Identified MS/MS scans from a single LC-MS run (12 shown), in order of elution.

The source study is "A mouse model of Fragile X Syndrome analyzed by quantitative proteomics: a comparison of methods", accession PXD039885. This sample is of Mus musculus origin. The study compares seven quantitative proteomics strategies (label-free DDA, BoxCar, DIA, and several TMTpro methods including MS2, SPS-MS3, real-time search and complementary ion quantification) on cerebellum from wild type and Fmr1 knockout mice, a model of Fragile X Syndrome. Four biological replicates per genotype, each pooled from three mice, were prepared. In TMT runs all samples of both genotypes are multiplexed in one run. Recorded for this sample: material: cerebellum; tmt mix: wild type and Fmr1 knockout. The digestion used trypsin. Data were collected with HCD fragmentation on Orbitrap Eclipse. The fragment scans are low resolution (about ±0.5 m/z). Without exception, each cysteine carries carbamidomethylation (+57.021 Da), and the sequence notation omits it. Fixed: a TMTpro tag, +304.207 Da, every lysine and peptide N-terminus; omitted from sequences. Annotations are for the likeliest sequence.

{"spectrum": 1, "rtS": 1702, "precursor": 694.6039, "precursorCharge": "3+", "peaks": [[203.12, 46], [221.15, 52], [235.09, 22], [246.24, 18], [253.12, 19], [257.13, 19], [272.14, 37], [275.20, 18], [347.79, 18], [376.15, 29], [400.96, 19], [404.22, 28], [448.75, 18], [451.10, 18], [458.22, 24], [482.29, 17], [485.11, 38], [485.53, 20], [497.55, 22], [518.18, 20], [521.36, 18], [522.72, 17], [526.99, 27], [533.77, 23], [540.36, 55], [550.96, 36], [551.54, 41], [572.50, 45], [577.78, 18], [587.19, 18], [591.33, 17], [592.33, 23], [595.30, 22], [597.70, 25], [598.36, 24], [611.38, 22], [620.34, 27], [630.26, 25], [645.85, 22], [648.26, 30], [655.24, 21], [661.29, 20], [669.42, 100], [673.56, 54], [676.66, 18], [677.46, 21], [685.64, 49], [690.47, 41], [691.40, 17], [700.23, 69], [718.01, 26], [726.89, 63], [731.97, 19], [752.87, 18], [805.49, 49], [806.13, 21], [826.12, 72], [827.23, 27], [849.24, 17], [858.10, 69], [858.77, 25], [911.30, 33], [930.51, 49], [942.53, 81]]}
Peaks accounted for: 669.42: b9++, 942.53: b6, 858.10: b12++, 726.89: b10++, 540.36: b7++, 221.15: y2, 805.49: b5, 572.50: b12+++, 690.47: b4, 485.11: b10+++, 718.01: b10-H2O++, 630.26: y5, 691.40: b4 isotope
Suggested sequence: VNGDDHHEEDM[Oxidation]DM[Oxidation]SD
Estimated probability: 99%
Mass error: -0.6 ppm | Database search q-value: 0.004 | Source protein: Serine and arginine-rich splicing factor 11 (Srsf11, E9Q6E5)

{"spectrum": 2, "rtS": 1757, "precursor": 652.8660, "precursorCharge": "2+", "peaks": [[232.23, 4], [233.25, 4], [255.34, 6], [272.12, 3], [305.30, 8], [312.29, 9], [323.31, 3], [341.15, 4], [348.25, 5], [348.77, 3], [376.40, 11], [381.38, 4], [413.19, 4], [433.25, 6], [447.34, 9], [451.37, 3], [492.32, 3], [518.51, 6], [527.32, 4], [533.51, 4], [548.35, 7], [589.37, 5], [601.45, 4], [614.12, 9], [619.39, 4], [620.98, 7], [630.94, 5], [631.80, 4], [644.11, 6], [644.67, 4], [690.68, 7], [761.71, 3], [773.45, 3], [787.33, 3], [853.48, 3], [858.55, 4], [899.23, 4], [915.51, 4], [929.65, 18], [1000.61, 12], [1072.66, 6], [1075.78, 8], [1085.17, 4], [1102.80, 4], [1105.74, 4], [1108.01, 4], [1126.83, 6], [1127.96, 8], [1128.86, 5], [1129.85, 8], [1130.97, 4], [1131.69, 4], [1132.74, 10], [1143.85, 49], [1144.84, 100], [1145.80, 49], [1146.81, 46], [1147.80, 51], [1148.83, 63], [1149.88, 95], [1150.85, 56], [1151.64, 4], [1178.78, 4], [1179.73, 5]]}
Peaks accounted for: 929.65: y10, 376.40: b1, 447.34: b2, 312.29: y3-NH3, 690.68: b5, 255.34: y2-NH3, 518.51: b3, 348.25: a1, 619.39: b4, 601.45: b4-H2O, 527.32: y5-NH3, 761.71: b6
Suggested sequence: AAATAANTGPR
Estimated probability: 90%
Mass error: +0.4 ppm | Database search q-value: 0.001 | Source protein: Centrosomal protein of 170 kDa protein B (Cep170b, Q80U49)

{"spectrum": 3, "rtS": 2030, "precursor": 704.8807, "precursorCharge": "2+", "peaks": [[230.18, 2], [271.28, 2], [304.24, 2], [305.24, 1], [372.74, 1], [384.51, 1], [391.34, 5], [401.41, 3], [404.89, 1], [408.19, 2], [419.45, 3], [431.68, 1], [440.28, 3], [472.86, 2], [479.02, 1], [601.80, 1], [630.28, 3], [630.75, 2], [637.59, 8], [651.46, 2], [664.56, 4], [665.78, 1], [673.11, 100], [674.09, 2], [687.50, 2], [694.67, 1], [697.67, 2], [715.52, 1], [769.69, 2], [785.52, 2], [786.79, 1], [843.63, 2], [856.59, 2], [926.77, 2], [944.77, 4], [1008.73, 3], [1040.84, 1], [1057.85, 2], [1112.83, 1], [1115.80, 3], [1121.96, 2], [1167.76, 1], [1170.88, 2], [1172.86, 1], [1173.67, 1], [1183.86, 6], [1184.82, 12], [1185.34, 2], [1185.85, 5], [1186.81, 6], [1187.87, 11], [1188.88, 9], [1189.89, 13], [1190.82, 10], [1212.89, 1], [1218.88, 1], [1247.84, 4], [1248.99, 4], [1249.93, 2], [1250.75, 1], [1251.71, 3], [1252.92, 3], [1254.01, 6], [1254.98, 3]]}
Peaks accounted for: 391.34: a1, 401.41: y3, 1008.73: b6, 419.45: b1, 697.67: y6-H2O, 843.63: y7
Suggested sequence: NM[Oxidation]QNAEIIR
Estimated probability: 90%
Mass error: +0.3 ppm | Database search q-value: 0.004 | Source protein: Cohesin subunit SA-1 (Stag1, Q9D3E6)

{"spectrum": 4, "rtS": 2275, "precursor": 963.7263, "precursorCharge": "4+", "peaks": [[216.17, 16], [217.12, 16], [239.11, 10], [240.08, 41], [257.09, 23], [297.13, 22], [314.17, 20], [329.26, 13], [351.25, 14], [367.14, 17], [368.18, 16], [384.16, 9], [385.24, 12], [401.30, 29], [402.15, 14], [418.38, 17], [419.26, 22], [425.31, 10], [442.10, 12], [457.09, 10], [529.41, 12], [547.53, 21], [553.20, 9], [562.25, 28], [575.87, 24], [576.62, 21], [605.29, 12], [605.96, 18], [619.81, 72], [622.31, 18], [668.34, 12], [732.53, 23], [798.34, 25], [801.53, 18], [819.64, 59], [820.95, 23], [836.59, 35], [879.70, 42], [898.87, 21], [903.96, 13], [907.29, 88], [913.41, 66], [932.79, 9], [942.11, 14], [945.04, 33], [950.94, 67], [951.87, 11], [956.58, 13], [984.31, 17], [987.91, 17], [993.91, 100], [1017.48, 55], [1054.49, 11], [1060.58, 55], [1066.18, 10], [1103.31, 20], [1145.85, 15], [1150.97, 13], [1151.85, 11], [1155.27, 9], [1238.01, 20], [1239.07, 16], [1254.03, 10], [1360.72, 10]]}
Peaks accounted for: 619.81: b9++, 950.94: b21+++, 819.64: b5, 836.59: b18+++, 401.30: y4-H2O, 732.53: b4, 419.26: y4, 547.53: b2 or y5, 801.53: b5-H2O, 418.38: b1, 216.17: y2-H2O, 1150.97: b8, 529.41: y5-H2O or b2-H2O, 668.34: b10++, 1151.85: b8 isotope, 1254.03: b18++, 932.79: b12++
Suggested sequence: LEGQSPPHSPPKGPEEDDETIQAEQQQGQS
Estimated probability: 90%
Mass error: +0.5 ppm | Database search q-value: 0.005 | Source protein: Evolutionarily conserved signaling intermediate in Toll pathway, mitochondrial (Ecsit, Q9QZH6)

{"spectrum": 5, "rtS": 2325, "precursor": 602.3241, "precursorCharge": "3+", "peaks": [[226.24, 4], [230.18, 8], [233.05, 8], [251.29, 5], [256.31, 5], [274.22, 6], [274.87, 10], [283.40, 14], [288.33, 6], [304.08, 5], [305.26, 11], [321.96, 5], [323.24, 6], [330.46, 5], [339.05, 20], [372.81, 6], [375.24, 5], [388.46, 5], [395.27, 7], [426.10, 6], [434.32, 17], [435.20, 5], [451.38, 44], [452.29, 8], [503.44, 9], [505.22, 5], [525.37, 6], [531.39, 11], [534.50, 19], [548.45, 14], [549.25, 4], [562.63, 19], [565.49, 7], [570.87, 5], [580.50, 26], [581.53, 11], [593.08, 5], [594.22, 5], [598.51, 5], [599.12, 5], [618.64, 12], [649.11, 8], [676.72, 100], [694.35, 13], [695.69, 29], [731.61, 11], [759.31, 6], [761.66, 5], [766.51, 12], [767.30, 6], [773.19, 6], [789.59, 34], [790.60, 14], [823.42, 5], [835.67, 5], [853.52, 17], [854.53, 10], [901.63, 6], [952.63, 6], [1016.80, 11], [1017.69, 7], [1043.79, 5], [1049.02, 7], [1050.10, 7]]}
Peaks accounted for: 676.72: b3, 451.38: y1, 789.59: b4, 695.69: y3, 580.50: y2, 339.05: b3++, 434.32: b1, 853.52: y5, 790.60: b4 isotope, 548.45: b2, 766.51: y4, 581.53: y2 isotope, 531.39: b2-NH3, 1016.80: y6, 274.87: b2++, 854.53: y5 isotope, 452.29: y1 isotope, 1017.69: y6 isotope, 565.49: y7++, 952.63: b5, 435.20: b1 isotope
Suggested sequence: ENQIYSADEK
Estimated probability: 99%
Mass error: +0.3 ppm | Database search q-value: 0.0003

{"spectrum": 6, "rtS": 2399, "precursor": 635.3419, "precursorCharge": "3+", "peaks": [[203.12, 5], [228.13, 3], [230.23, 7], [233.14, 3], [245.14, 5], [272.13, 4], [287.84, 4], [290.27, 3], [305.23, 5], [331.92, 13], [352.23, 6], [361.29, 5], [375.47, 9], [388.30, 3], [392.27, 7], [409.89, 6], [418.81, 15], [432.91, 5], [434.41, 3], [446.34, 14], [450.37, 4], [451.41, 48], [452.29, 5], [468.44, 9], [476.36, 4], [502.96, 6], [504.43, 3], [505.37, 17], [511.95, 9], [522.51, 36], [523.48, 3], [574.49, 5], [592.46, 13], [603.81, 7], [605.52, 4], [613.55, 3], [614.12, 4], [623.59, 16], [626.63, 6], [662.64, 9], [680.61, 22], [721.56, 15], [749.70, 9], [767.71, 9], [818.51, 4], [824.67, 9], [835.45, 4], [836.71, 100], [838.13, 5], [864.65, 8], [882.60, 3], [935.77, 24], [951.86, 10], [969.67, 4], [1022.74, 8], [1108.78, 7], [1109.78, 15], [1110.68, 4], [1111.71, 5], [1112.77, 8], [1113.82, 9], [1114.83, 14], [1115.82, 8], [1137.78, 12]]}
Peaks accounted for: 836.71: b5, 451.41: y1, 522.51: y2, 935.77: b6, 680.61: y4, 505.37: b2, 623.59: y3, 721.56: b4, 592.46: b3 or y9++, 1137.78: b8, 767.71: y5, 511.95: b7++, 662.64: y4-H2O, 468.44: b6++, 749.70: y5-H2O, 864.65: y6-H2O, 1022.74: b7, 392.27: b1, 452.29: y1 isotope, 574.49: b3-H2O, 818.51: b5-H2O, 969.67: y7, 605.52: y3-H2O, 882.60: y6, 523.48: y2 isotope
Suggested sequence: SLSEDVSDSGTAK
Estimated probability: 99%
Mass error: +0.4 ppm | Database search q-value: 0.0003 | Source protein: Histone-lysine N-methyltransferase, H3 lysine-36 specific (Nsd1, O88491)

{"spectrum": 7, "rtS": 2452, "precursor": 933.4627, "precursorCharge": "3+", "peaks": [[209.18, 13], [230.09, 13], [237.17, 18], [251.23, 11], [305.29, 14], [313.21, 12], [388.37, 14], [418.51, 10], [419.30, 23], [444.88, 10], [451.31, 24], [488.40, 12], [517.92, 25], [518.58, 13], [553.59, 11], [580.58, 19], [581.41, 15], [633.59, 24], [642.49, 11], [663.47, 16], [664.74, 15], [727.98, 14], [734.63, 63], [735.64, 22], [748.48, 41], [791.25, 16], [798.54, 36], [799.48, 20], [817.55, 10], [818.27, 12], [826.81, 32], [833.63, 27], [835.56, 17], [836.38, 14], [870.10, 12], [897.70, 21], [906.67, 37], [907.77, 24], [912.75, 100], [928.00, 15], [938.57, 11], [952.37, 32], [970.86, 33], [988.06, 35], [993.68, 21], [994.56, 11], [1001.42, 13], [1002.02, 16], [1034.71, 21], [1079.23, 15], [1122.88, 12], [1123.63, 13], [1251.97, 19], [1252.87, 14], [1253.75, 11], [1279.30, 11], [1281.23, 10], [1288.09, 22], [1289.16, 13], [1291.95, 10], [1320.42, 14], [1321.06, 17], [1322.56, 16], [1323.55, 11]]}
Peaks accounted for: 748.48: b4, 906.67: b6, 798.54: y4, 826.81: b13++, 517.92: y6++, 907.77: b6 isotope, 633.59: b3, 451.31: y1, 419.30: b1, 897.70: y5, 993.68: b7, 1034.71: y6, 799.48: y4 isotope, 580.58: y2, 835.56: b5, 791.25: b12++, 518.58: b2, 1001.42: b16++, 994.56: b7 isotope, 817.55: b5-H2O or b13-H2O++
Suggested sequence: NVDDSASEESNQALHVAM[Oxidation]EK
Estimated probability: 99%
Mass error: -0.8 ppm | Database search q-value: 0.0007 | Source protein: Golgin subfamily A member 2 (Golga2, Q921M4)

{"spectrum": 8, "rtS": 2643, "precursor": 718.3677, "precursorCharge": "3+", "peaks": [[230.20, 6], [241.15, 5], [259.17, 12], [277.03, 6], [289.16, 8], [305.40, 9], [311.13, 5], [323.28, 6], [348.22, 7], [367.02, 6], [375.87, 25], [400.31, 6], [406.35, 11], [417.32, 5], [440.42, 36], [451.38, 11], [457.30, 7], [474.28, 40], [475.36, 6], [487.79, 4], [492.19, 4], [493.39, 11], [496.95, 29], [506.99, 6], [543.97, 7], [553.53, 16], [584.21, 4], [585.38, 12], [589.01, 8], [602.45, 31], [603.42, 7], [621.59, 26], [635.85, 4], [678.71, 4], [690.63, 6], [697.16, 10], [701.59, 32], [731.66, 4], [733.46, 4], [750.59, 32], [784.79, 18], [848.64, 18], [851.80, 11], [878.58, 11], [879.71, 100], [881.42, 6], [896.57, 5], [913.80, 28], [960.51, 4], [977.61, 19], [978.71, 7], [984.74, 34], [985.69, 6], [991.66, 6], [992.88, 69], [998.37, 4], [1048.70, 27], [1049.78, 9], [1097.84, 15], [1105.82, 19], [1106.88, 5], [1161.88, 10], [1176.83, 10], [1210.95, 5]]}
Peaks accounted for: 879.71: b5, 992.88: b6, 474.28: y4, 440.42: b5++, 701.59: y6, 750.59: b4, 602.45: y5, 496.95: b6++, 1048.70: y9, 621.59: b3, 375.87: b4++, 1105.82: b7, 977.61: y8, 848.64: y7, 553.53: b7++, 585.38: y5-NH3, 406.35: b1, 493.39: b2, 1176.83: b8, 1161.88: y10, 1049.78: y9 isotope, 589.01: b8++, 978.71: y8 isotope, 603.42: y5 isotope, 475.36: y4 isotope, 400.31: y3-NH3, 417.32: y3, 1106.88: b7 isotope
Suggested sequence: TSQEELLAEM[Oxidation]VQGQNR
Estimated probability: 99%
Mass error: +2.7 ppm | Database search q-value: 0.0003 | Source protein: Zinc finger CCCH domain-containing protein 14 (Zc3h14, Q8BJ05)

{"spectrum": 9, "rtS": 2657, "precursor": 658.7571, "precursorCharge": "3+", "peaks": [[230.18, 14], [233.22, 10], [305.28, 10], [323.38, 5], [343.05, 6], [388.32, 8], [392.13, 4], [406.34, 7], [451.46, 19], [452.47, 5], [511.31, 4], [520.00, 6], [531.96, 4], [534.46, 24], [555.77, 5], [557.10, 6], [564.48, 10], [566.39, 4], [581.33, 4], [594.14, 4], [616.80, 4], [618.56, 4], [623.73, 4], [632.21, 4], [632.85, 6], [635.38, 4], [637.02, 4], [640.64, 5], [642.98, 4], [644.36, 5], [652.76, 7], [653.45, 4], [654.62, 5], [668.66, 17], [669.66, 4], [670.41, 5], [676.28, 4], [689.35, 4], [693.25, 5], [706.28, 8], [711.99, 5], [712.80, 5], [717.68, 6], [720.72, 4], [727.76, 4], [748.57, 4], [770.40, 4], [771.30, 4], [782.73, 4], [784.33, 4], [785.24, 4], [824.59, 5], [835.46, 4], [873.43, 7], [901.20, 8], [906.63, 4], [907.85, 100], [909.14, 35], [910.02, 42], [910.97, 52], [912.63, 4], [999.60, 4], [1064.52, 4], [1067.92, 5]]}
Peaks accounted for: 907.85: y5, 534.46: b4++, 451.46: y1, 564.48: y2, 406.34: b1, 452.47: y1 isotope, 635.38: b3
Suggested sequence: TTQKPVFLK
Estimated probability: 95%
Mass error: -0.0 ppm | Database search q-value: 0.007 | Source protein: Cation-independent mannose-6-phosphate receptor (Igf2r, Q07113)

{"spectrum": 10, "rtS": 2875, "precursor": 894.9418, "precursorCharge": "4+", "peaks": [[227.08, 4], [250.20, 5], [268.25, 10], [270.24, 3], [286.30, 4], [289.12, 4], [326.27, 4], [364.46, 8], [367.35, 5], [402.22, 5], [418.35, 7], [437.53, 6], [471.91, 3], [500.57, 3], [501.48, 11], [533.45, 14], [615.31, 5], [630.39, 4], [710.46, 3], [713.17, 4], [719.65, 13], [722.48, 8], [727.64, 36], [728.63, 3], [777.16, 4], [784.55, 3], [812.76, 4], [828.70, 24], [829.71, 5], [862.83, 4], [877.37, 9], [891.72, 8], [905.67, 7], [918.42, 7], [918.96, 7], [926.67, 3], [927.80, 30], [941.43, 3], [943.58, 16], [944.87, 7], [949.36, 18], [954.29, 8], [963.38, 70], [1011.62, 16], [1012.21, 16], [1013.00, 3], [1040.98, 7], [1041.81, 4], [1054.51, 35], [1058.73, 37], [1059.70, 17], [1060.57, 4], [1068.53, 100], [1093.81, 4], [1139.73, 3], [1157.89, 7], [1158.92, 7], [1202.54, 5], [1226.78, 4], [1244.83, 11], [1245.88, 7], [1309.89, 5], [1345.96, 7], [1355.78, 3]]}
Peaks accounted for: 963.38: b16++, 1058.73: y9, 727.64: y6, 927.80: b15++, 828.70: y7, 1059.70: y9 isotope, 943.58: y8, 1011.62: b17++, 533.45: b2, 719.65: b4, 1244.83: y11, 501.48: y4, 877.37: b14++, 954.29: b16-H2O++, 364.46: y6++, 891.72: b6, 1157.89: y10, 1245.88: y11 isotope, 1345.96: y12, 829.71: y7 isotope, 1309.89: b10, 777.16: b12++, 1093.81: b8, 812.76: b13++, 1226.78: y11-H2O, 862.83: y16++, 926.67: y8-NH3, 728.63: y6 isotope, 1139.73: y10-H2O
Suggested sequence: LDGETASDSESRAETAPLPTSVDDTPEVLNR
Estimated probability: 99%
Mass error: -0.5 ppm | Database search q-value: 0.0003 | Source protein: Phosphatidate cytidylyltransferase 2 (Cds2, Q99L43)

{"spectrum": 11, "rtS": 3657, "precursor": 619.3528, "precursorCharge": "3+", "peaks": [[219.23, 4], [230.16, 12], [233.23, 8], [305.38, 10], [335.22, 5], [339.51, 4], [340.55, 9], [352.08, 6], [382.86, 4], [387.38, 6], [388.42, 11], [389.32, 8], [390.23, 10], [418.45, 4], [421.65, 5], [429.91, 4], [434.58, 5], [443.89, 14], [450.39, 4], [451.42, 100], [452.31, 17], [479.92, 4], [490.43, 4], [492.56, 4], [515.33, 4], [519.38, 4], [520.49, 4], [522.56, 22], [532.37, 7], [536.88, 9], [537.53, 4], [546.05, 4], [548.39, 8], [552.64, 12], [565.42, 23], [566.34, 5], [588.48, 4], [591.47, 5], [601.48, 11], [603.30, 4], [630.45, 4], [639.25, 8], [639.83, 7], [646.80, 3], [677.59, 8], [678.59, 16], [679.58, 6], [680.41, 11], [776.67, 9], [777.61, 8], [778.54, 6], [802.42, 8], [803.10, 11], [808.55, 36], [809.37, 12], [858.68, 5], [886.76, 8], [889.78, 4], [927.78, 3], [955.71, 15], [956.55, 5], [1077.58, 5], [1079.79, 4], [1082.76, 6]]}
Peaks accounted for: 451.42: y1 or y5++, 808.55: b4, 565.42: b2, 955.71: b5, 552.64: y2, 809.37: b4 isotope, 680.41: b3, 802.42: y4, 639.25: y3, 566.34: b2 isotope, 956.55: b5 isotope
Suggested sequence: FIDQFVYSTK
Estimated probability: 99%
Mass error: -0.6 ppm | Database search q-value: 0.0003 | Source protein: Histone-lysine N-methyltransferase NSD3 (Nsd3, Q6P2L6)

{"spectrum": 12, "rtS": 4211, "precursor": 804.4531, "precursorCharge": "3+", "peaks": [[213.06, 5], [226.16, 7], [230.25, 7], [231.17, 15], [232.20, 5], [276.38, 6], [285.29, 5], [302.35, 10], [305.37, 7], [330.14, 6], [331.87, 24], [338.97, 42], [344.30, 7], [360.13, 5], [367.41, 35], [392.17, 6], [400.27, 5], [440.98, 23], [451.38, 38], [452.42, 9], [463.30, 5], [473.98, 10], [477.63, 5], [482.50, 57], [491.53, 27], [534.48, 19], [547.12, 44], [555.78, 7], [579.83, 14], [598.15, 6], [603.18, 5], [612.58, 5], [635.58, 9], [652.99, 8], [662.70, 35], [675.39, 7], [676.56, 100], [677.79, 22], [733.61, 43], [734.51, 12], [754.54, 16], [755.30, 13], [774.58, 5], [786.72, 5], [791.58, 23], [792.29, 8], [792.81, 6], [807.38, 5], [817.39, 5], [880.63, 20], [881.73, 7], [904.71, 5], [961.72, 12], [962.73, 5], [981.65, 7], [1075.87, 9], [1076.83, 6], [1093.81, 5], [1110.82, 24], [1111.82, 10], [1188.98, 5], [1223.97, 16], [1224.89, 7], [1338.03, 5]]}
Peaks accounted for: 676.56: y3, 547.12: b8-H2O++, 733.61: b5, 338.97: y3++, 451.38: y1, 662.70: b4, 367.41: b5++, 491.53: b7++, 1110.82: b8, 331.87: b4++, 440.98: b6++, 791.58: y4, 880.63: b6, 534.48: b3, 754.54: b12++, 961.72: y6, 734.51: b5 isotope, 1111.82: b8 isotope, 452.42: y1 isotope, 1075.87: y7, 881.73: b6 isotope, 981.65: b7, 1076.83: y7 isotope, 612.58: b9++, 463.30: b2, 774.58: y4-NH3, 904.71: y5, 962.73: y6 isotope, 1188.98: y8
Suggested sequence: SAAQAFTELLNGLDPQK
Estimated probability: 99%
Mass error: +0.9 ppm | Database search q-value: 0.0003 | Source protein: E3 ubiquitin-protein ligase TTC3 (Ttc3, O88196)